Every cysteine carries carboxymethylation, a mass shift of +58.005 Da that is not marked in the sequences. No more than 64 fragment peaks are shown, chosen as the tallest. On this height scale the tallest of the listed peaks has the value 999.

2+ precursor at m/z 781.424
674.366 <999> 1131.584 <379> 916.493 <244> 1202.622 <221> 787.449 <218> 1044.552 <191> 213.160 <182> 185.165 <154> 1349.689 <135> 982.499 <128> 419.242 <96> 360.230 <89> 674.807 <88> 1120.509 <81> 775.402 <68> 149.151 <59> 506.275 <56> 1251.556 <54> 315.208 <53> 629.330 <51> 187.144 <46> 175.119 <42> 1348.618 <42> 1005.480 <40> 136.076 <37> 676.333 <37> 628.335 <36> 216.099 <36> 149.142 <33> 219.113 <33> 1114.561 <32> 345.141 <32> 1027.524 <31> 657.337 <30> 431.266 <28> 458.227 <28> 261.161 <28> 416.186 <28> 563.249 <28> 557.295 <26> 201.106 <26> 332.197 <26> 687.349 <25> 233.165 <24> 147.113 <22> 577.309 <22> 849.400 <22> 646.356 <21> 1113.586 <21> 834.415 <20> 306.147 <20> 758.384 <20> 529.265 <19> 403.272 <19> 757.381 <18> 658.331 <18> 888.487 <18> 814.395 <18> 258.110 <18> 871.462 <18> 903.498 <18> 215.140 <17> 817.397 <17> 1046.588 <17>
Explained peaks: y1+ = 175.119 | y3+ = 419.242 | y4+ = 506.275 | y5+ = 577.309 | y6+ = 674.366 | y7+ = 787.449 | y8+ = 916.493 | y9+ = 1044.552 | y10+ = 1131.584 | y11+ = 1202.622 | y12+ = 1349.689 | b2+ = 213.160 | b3+ = 360.230 | b4+ = 431.266 | b6+ = 646.356 | b7+ = 775.402 | b8+ = 888.487 | y6-NH3+ = 657.337 | y9-NH3+ = 1027.524 | y10-NH3+ = 1114.561 | y10-H2O++ = 557.295 | b6-NH3+ = 629.330 | b8-NH3+ = 871.462 | a2+ = 185.165 | a4+ = 403.272 | SQ internal = 216.099 | FA internal = 219.113 | LF-CO internal = 233.165 | QE internal = 258.110 | LF internal = 261.161 | FAS internal = 306.147 | LFA internal = 332.197 | SQE internal = 345.141 | SQEI internal = 458.227
Peptide candidates:
1. VLFASQEIPASPFR, 99%
Molecular formula: C73H112N18O20 | Theoretical neutral mass: 1560.8300 Da | Intensity explained: 77% | Bond coverage: 11 of 13 | Stretches of unproven order: V1-L2, P12-F13

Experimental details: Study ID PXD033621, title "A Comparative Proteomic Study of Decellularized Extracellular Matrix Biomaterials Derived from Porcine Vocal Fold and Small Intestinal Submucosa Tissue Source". The sample material stems from Sus scrofa. Sample conditions: material: vocal fold; treatment: decellularized. Protein cleavage by trypsin. Measurements were performed with Orbitrap Fusion as the instrument.